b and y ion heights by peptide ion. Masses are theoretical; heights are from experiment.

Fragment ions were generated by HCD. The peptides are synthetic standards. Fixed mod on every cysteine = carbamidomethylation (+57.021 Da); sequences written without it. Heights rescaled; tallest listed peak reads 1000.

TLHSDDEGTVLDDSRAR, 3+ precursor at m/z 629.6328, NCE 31
1398.602 : 9 <b13>
1283.575 : 5 <b12>
1089.565 : 4 <y10>
1055.464 : 9 <b10>
956.396 : 15 <b9>
931.496 : 8 <y8>
893.422 : 7 <y16++>
855.348 : 17 <b8>
836.880 : 388 <y15++>
832.427 : 17 <y7>
798.326 : 24 <b7>
768.350 : 1000 <y14++>
724.834 : 246 <y13++>
719.343 : 22 <y6>
669.284 : 29 <b6>
667.321 : 185 <y12++>
642.291 : 7 <b12++>
609.807 : 235 <y11++>
604.316 : 53 <y5>
584.778 : 5 <b11++>
554.257 : 7 <b5>
545.286 : 115 <y10++>
528.236 : 10 <b10++>
516.775 : 8 <y9++>
489.289 : 138 <y4>
466.251 : 47 <y8++>
439.230 : 38 <b4>
416.717 : 41 <y7++>
402.257 : 1 <y3>
399.667 : 1 <b7++>
360.175 : 33 <y6++>
352.198 : 308 <b3>
302.662 : 192 <y5++>
246.156 : 37 <y2>
245.148 : 297 <y4++>
215.139 : 83 <b2>
175.119 : 152 <y1>

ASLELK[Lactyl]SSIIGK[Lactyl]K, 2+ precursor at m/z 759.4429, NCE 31
1359.809 : 6 <y11>
1246.725 : 169 <y10>
1117.683 : 485 <y9>
1004.599 : 543 <y8>
1001.551 : 14 <b9>
804.483 : 1000 <y7>
801.435 : 39 <b7>
717.451 : 339 <y6>
714.403 : 48 <b6>
680.408 : 11 <y11++>
630.419 : 74 <y5>
559.345 : 23 <y9++>
557.821 : 25 <b10++>
517.334 : 420 <y4>
502.803 : 87 <y8++>
501.279 : 48 <b9++>
404.250 : 786 <y3>
401.203 : 509 <b4>
347.229 : 237 <y2>
272.160 : 193 <b3>
159.076 : 100 <b2>
147.113 : 277 <y1>

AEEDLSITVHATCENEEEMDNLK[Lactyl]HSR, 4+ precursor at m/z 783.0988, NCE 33
1459.648 : 101 <y11>
1330.606 : 239 <y10>
1201.563 : 279 <y9>
1072.520 : 414 <y8>
941.480 : 569 <y7>
826.453 : 358 <y6>
712.410 : 133 <y5>
665.806 : 101 <y10++>
601.285 : 59 <y9++>
599.326 : 417 <y4>
536.764 : 141 <y8++>
445.157 : 132 <b4>
413.730 : 120 <y6++>
399.210 : 514 <y3>
330.130 : 104 <b3>
262.151 : 311 <y2>
201.087 : 1000 <b2>
175.119 : 293 <y1>

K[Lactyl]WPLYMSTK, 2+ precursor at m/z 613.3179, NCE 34
1025.512 : 56 <y8>
839.433 : 1000 <y7>
742.380 : 84 <y6>
629.296 : 179 <y5>
484.255 : 20 <b3>
466.233 : 124 <y4>
420.220 : 64 <y7++>
387.203 : 154 <b2>
335.193 : 109 <y3>
248.160 : 40 <y2>
147.113 : 95 <y1>

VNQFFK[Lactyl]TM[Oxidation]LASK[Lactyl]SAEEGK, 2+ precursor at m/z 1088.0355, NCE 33
1686.825 : 187 <y14>
1539.757 : 277 <y13>
1339.641 : 612 <y12>
1238.593 : 287 <y11>
1091.558 : 384 <y10>
1084.513 : 95 <b8>
978.474 : 722 <y9>
907.437 : 902 <y8>
820.405 : 485 <y7>
620.289 : 981 <y6>
533.257 : 344 <y5>
489.246 : 247 <b4>
462.219 : 320 <y4>
342.177 : 1000 <b3>
333.177 : 354 <y3>
214.119 : 487 <b2>
204.134 : 397 <y2>
147.113 : 203 <y1>

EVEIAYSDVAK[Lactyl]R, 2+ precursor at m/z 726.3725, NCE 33
1223.627 : 237 <y10>
1094.584 : 336 <y9>
981.500 : 1000 <y8>
910.463 : 861 <y7>
747.400 : 560 <y6>
660.367 : 149 <y5>
545.341 : 226 <y4>
542.282 : 23 <b5>
471.245 : 79 <b4>
446.272 : 115 <y3>
375.235 : 43 <y2>
358.161 : 376 <b3>
229.118 : 240 <b2>
175.119 : 166 <y1>

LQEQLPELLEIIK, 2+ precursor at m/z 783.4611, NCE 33
1195.730 : 195 <y10>
954.587 : 1000 <y8>
857.534 : 37 <y7>
728.492 : 100 <y6>
615.408 : 150 <y5>
502.324 : 138 <y4>
477.797 : 24 <y8++>
373.281 : 121 <y3>
260.197 : 84 <y2>
242.150 : 77 <b2>
147.113 : 136 <y1>

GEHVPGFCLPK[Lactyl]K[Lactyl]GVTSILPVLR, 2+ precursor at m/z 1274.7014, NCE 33
1665.031 : 68 <y14>
1551.947 : 377 <y13>
1054.662 : 124 <y10>
484.324 : 126 <y4>
423.199 : 198 <b4>
324.130 : 1000 <b3>
175.119 : 118 <y1>

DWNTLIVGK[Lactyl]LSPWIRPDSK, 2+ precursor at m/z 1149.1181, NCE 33
1882.080 : 22 <y16>
1781.032 : 76 <y15>
1667.948 : 363 <y14>
1554.864 : 748 <y13>
1455.795 : 1000 <y12>
1398.774 : 187 <y11>
1396.747 : 18 <b12>
1198.658 : 323 <y10>
1085.574 : 483 <y9>
998.542 : 398 <y8>
901.489 : 34 <y7>
743.372 : 114 <b6>
728.401 : 30 <y12++>
715.410 : 45 <y6>
630.288 : 261 <b5>
602.326 : 110 <y5>
517.204 : 519 <b4>
446.225 : 85 <y4>
416.156 : 192 <b3>
302.114 : 470 <b2>
234.145 : 124 <y2>
147.113 : 30 <y1>

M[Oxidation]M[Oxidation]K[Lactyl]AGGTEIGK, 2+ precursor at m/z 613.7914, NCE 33
1079.540 : 76 <y10>
1023.449 : 18 <b9>
932.505 : 683 <y9>
910.365 : 104 <b8>
781.322 : 38 <b7>
732.389 : 1000 <y8>
680.274 : 38 <b6>
661.352 : 792 <y7>
623.253 : 30 <b5>
604.330 : 134 <y6>
566.231 : 121 <b4>
547.309 : 51 <y5>
540.274 : 92 <y10++>
495.194 : 232 <b3>
466.756 : 45 <y9++>
446.261 : 77 <y4>
317.218 : 319 <y3>
295.078 : 286 <b2>
204.134 : 684 <y2>
147.113 : 226 <y1>

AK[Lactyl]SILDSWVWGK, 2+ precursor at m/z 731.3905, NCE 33
1190.620 : 880 <y10>
1103.588 : 397 <y9>
990.504 : 555 <y8>
877.420 : 359 <y7>
762.393 : 326 <y6>
489.282 : 234 <y4>
390.214 : 886 <y3>
359.193 : 803 <b3>
272.160 : 1000 <b2>
204.134 : 542 <y2>
147.113 : 653 <y1>

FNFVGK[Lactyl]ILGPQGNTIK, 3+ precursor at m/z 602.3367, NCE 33
1297.747 : 27 <y12>
1040.610 : 77 <y10>
927.526 : 342 <y9>
878.477 : 92 <b7>
814.442 : 1000 <y8>
765.393 : 227 <b6>
757.420 : 542 <y7>
660.367 : 153 <y6>
565.277 : 68 <b5>
532.309 : 292 <y5>
508.255 : 135 <b4>
475.287 : 56 <y4>
464.267 : 33 <y9++>
409.187 : 294 <b3>
407.725 : 125 <y8++>
383.200 : 58 <b6++>
379.214 : 441 <y7++>
361.245 : 32 <y3>
262.119 : 447 <b2>
260.197 : 52 <y2>
147.113 : 118 <y1>

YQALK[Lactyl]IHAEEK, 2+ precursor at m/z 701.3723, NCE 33
1110.615 : 1000 <y9>
1039.578 : 335 <y8>
997.547 : 47 <b8>
926.509 : 505 <b7>
926.494 : 505 <y7>
726.378 : 428 <y6>
676.366 : 50 <b5>
613.294 : 497 <y5>
555.811 : 88 <y9++>
520.293 : 297 <y8++>
476.235 : 220 <y4>
405.198 : 78 <y3>
363.166 : 448 <b3>
292.129 : 757 <b2>
276.155 : 127 <y2>
147.113 : 181 <y1>

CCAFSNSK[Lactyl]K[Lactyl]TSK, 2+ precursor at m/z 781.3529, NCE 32
1241.637 : 930 <y10>
1170.600 : 55 <y9>
1023.532 : 529 <y8>
936.500 : 187 <y7>
735.425 : 472 <y5>
535.309 : 919 <y4>
335.193 : 327 <y3>
234.145 : 448 <y2>
147.113 : 1000 <y1>